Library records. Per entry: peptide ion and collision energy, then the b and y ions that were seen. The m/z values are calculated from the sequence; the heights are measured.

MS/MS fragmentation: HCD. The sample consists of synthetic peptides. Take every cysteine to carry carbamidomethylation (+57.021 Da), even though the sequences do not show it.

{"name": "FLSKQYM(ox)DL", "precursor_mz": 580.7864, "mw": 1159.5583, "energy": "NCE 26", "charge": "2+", "ms2": {"132.102": [5, "y1"], "247.129": [23, "y2"], "261.160": [34, "b2"], "348.192": [4, "b3"], "384.208": [1, "b6++"], "394.164": [7, "y3"], "450.710": [1, "y7++"], "457.726": [3, "b7++"], "476.287": [2, "b4"], "507.252": [7, "y8++"], "515.239": [15, "b8++"], "557.228": [5, "y4"], "604.345": [4, "b5"], "685.286": [3, "y5"], "767.409": [9, "b6"], "813.381": [8, "y6"], "900.413": [100, "y7"], "914.444": [15, "b7"], "1013.497": [11, "y8"], "1029.471": [11, "b8"]}}

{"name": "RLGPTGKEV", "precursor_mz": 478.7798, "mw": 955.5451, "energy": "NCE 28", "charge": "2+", "ms2": {"118.086": [3, "y1"], "247.129": [7, "y2"], "270.192": [3, "b2"], "327.214": [4, "b3"], "355.719": [7, "b7++"], "375.224": [3, "y3"], "420.240": [100, "b8++"], "424.267": [1, "b4"], "432.245": [3, "y4"], "525.314": [21, "b5"], "582.336": [36, "b6"], "630.346": [1, "y6"], "687.367": [1, "y7"], "710.431": [55, "b7"], "800.451": [1, "y8"], "839.473": [6, "b8"]}}

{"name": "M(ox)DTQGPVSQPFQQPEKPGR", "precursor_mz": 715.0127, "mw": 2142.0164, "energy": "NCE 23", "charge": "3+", "ms2": {"175.119": [1, "y1"], "229.148": [1, "y4++"], "263.070": [32, "b2"], "329.193": [7, "y3"], "342.195": [6, "y6++"], "364.117": [16, "b3"], "406.225": [1, "y7++"], "457.288": [2, "y4"], "470.254": [1, "y8++"], "492.176": [16, "b4"], "543.788": [1, "y9++"], "549.197": [10, "b5"], "586.331": [1, "y5"], "592.315": [25, "y10++"], "656.344": [7, "y11++"], "683.383": [13, "y6"], "699.860": [27, "y12++"], "745.319": [5, "b7"], "749.394": [2, "y13++"], "797.920": [53, "y14++"], "811.442": [3, "y7"], "826.431": [100, "y15++"], "832.351": [1, "b8"], "890.460": [32, "y16++"], "939.501": [2, "y8"], "940.984": [22, "y17++"], "960.409": [5, "b9"], "998.498": [7, "y18++"], "1086.569": [1, "y9"], "1183.622": [6, "y10"], "1204.530": [1, "b11"], "1398.712": [1, "y12"], "1460.647": [1, "b13"]}}

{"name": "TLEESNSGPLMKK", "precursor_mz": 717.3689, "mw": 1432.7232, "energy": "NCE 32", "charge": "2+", "ms2": {"147.113": [21, "y1"], "215.139": [100, "b2"], "275.208": [29, "y2"], "344.182": [30, "b3"], "406.248": [19, "y3"], "437.744": [1, "y8++"], "473.224": [9, "b4"], "481.260": [6, "y9++"], "519.332": [1, "y4"], "545.782": [11, "y10++"], "560.256": [4, "b5"], "610.303": [45, "y11++"], "616.385": [17, "y5"], "666.845": [17, "y12++"], "673.407": [27, "y6"], "674.299": [1, "b6"], "760.439": [28, "y7"], "761.331": [2, "b7"], "818.353": [1, "b8"], "874.482": [22, "y8"], "961.514": [64, "y9"], "1028.490": [2, "b10"], "1090.556": [56, "y10"], "1219.599": [86, "y11"], "1332.683": [2, "y12"]}}

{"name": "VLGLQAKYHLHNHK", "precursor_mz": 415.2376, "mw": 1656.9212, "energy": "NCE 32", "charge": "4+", "ms2": {"147.113": [47, "y1"], "213.160": [33, "b2"], "268.140": [6, "y4++"], "270.181": [4, "b3"], "284.172": [41, "y2"], "324.682": [16, "y5++"], "393.212": [10, "y6++"], "398.215": [40, "y3"], "425.895": [7, "y10+++"], "463.590": [15, "y11+++"], "474.744": [29, "y7++"], "482.597": [30, "y12+++"], "520.292": [16, "y13+++"], "535.274": [80, "y4"], "538.791": [33, "y8++"], "574.310": [100, "y9++"], "638.339": [47, "y10++"], "648.358": [50, "y5"], "694.881": [21, "y11++"], "723.392": [84, "y12++"], "785.417": [43, "y6"], "948.480": [47, "y7"], "1076.575": [13, "y8"], "1147.612": [11, "y9"]}}

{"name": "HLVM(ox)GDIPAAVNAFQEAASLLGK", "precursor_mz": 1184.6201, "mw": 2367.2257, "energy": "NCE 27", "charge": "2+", "ms2": {"147.113": [2, "y1"], "204.134": [11, "y2"], "251.150": [35, "b2"], "317.218": [15, "y3"], "350.219": [18, "b3"], "430.302": [7, "y4"], "497.254": [10, "b4"], "517.334": [14, "y5"], "554.276": [4, "b5"], "588.372": [8, "y6"], "653.335": [6, "b13++"], "659.409": [10, "y7"], "669.302": [38, "b6"], "726.869": [2, "b14++"], "782.387": [100, "b7"], "788.451": [7, "y8"], "793.930": [3, "y16++"], "855.419": [10, "b16++"], "879.439": [3, "b8"], "890.938": [8, "b17++"], "916.510": [7, "y9"], "926.457": [5, "b18++"], "950.476": [8, "b9"], "969.973": [3, "b19++"], "1010.014": [1, "y20++"], "1021.514": [9, "b10"], "1026.515": [2, "b20++"], "1059.549": [6, "y21++"], "1063.578": [7, "y10"], "1083.057": [3, "b21++"], "1111.567": [2, "b22++"], "1116.091": [3, "y22++"], "1120.582": [17, "b11"], "1134.615": [6, "y11"], "1234.625": [5, "b12"], "1248.658": [15, "y12"], "1305.662": [7, "b13"], "1347.727": [8, "y13"], "1418.764": [8, "y14"], "1452.730": [6, "b14"], "1489.801": [2, "y15"], "1580.789": [3, "b15"], "1586.854": [69, "y16"], "1699.938": [12, "y17"], "1709.832": [3, "b16"], "1780.869": [3, "b17"], "1814.965": [2, "y18"], "1851.906": [3, "b18"], "1871.986": [4, "y19"]}}

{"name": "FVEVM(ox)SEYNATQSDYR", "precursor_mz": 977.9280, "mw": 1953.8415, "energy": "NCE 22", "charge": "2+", "ms2": {"175.119": [17, "y1"], "247.144": [37, "b2"], "338.182": [41, "y2"], "376.187": [67, "b3"], "453.209": [25, "y3"], "475.255": [42, "b4"], "540.241": [85, "y4"], "622.291": [55, "b5"], "668.300": [45, "y5"], "709.323": [17, "b6"], "740.804": [15, "y12++"], "769.348": [76, "y6"], "790.338": [69, "y13++"], "838.365": [35, "b7"], "840.385": [49, "y7"], "854.860": [53, "y14++"], "904.394": [8, "y15++"], "954.428": [88, "y8"], "1001.428": [39, "b8"], "1115.471": [19, "b9"], "1117.491": [97, "y9"], "1186.509": [45, "b10"], "1246.533": [46, "y10"], "1287.556": [14, "b11"], "1333.566": [100, "y11"], "1415.615": [18, "b12"], "1480.601": [94, "y12"], "1579.669": [25, "y13"], "1617.674": [7, "b14"], "1708.712": [17, "y14"]}}

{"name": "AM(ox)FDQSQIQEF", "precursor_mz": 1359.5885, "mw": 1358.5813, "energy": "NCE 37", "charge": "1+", "ms2": {"166.086": [18, "y1"], "219.080": [100, "b2"], "366.148": [26, "b3"], "423.187": [6, "y3"], "481.175": [29, "b4"], "609.234": [11, "b5"], "696.266": [8, "b6"]}}

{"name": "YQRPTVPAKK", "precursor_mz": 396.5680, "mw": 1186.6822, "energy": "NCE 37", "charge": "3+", "ms2": {"147.113": [56, "y1"], "222.152": [31, "y4++"], "224.619": [10, "b3++"], "273.145": [2, "b4++"], "275.208": [65, "y2"], "292.129": [18, "b2"], "323.669": [7, "b5++"], "346.245": [42, "y3"], "370.737": [1, "y7++"], "443.298": [100, "y4"], "448.230": [62, "b3"], "448.787": [5, "y8++"], "512.817": [6, "y9++"], "542.366": [3, "y5"], "545.283": [3, "b4"], "643.414": [1, "y6"], "646.331": [60, "b5"], "740.466": [3, "y7"], "745.399": [8, "b6"]}}

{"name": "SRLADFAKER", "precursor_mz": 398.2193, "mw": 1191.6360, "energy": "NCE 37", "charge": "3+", "ms2": {"175.119": [100, "y1"], "216.632": [2, "y3++"], "244.140": [12, "b2"], "252.150": [4, "y4++"], "304.162": [23, "y2"], "325.685": [2, "y5++"], "357.224": [10, "b3"], "428.262": [14, "b4"], "432.257": [44, "y3"], "503.294": [41, "y4"], "543.289": [95, "b5"], "650.362": [7, "y5"], "690.357": [10, "b6"], "765.389": [2, "y6"]}}

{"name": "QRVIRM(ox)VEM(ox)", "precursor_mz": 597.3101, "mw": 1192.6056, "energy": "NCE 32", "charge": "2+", "ms2": {"166.053": [100, "y1"], "285.167": [30, "b2"], "295.096": [27, "y2"], "327.214": [23, "b5++"], "400.732": [17, "b6++"], "497.319": [19, "b4"], "514.787": [74, "b8++"], "653.421": [11, "b5"], "697.301": [9, "y5"], "909.453": [12, "y7"]}}

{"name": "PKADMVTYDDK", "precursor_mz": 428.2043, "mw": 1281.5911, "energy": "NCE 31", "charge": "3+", "ms2": {"147.113": [22, "y1"], "206.613": [8, "b4++"], "226.155": [10, "b2"], "262.140": [67, "y2"], "270.619": [5, "y4++"], "272.133": [6, "b5++"], "297.192": [2, "b3"], "321.142": [7, "y5++"], "372.191": [3, "b7++"], "377.167": [53, "y3"], "412.219": [18, "b4"], "540.230": [53, "y4"], "543.260": [30, "b5"], "641.278": [100, "y5"], "740.346": [9, "y6"], "743.376": [4, "b7"]}}

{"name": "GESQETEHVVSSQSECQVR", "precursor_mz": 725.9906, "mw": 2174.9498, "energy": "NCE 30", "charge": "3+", "ms2": {"175.119": [18, "y1"], "187.071": [40, "b2"], "274.103": [12, "b3"], "274.187": [7, "y2"], "402.246": [14, "y3"], "499.215": [15, "b9++"], "548.749": [8, "b10++"], "562.277": [30, "y4"], "590.275": [15, "y10++"], "691.319": [32, "y5"], "708.338": [39, "y12++"], "778.351": [100, "y6"], "823.384": [20, "y14++"], "887.905": [26, "y15++"], "906.410": [25, "y7"], "993.442": [32, "y8"], "995.450": [47, "y17++"], "997.422": [24, "b9"], "1080.474": [75, "y9"], "1096.491": [20, "b10"], "1179.542": [32, "y10"]}}

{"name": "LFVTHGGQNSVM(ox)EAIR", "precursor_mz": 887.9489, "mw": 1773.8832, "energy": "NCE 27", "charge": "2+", "ms2": {"175.119": [43, "y1"], "261.160": [61, "b2"], "360.228": [26, "b3"], "598.335": [55, "b5"], "635.318": [22, "y5"], "655.356": [26, "b6"], "657.815": [100, "y12++"], "708.338": [74, "y13++"], "708.832": [88, "b13++"], "757.873": [51, "y14++"], "1120.542": [19, "y10"], "1177.563": [98, "y11"], "1314.622": [21, "y12"], "1415.670": [29, "y13"], "1416.658": [24, "b13"]}}